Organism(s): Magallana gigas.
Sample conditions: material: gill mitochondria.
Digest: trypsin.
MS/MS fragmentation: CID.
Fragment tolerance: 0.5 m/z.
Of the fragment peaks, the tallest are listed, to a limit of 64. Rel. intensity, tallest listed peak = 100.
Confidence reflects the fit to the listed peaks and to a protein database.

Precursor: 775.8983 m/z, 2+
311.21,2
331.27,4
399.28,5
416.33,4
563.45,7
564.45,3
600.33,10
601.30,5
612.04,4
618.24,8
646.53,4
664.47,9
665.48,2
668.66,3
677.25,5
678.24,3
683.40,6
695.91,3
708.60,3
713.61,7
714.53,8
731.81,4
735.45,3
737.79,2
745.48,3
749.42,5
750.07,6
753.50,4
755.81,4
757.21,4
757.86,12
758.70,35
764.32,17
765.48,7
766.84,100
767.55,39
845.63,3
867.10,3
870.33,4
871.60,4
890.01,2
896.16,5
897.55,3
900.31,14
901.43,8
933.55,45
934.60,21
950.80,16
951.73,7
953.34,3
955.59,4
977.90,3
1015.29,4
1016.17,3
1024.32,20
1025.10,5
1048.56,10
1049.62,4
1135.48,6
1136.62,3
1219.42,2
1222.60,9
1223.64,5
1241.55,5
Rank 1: QSISSDPATTFQLR, 99%
PTMs: none
Theoretical neutral mass: 1549.7736 Da
Mass error: +5.4 ppm
Intensity explained: 42%
Bond coverage: 5 of 13
Fragment annotation:
311.21,2 b3-H2O
331.27,4 none
399.28,5 none
416.33,4 none
563.45,7 y4
564.45,3 y4 13C
600.33,10 b6-H2O
601.30,5 none
612.04,4 none
618.24,8 b6
646.53,4 none
664.47,9 y5
665.48,2 y5 13C
668.66,3 none
677.25,5 none
678.24,3 none
683.40,6 none
695.91,3 none
708.60,3 none
713.61,7 none
714.53,8 none
731.81,4 none
735.45,3 none
737.79,2 none
745.48,3 none
749.42,5 none
750.07,6 none
753.50,4 none
755.81,4 none
757.21,4 none
757.86,12 none
758.70,35 none
764.32,17 none
765.48,7 none
766.84,100 precursor-H2O²⁺
767.55,39 none
845.63,3 none
867.10,3 none
870.33,4 b9-NH3
871.60,4 none
890.01,2 none
896.16,5 none
897.55,3 none
900.31,14 none
901.43,8 none
933.55,45 y8
934.60,21 y8 13C
950.80,16 none
951.73,7 none
953.34,3 none
955.59,4 none
977.90,3 none
1015.29,4 none
1016.17,3 none
1024.32,20 none
1025.10,5 none
1048.56,10 y9
1049.62,4 y9 13C
1135.48,6 none
1136.62,3 none
1219.42,2 none
1222.60,9 y11
1223.64,5 y11 13C
1241.55,5 none